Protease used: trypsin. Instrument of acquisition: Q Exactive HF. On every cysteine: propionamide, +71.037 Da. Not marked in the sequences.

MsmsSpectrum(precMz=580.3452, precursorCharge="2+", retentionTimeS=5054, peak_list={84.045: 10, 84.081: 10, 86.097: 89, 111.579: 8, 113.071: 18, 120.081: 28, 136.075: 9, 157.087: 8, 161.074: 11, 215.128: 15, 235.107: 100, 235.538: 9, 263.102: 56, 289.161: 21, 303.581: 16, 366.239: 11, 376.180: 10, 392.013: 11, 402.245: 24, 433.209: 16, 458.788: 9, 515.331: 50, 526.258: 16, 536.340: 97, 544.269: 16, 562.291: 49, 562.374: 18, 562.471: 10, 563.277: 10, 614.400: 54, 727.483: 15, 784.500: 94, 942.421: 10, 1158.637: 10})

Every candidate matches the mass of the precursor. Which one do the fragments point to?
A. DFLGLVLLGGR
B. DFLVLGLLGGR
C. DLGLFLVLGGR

A fits best. A count of matched b and y ions gives 8 for A, 6 for B and 3 for C.

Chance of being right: 0.99
Fragment annotation: 86.097 [imm(L/I)], 120.081 [imm(F)], 235.107 [a_2], 263.102 [b_2], 289.161 [y_3], 402.245 [y_4], 433.209 [b_4], 515.331 [y_5], 614.400 [y_6], 727.483 [y_7], 784.500 [y_8]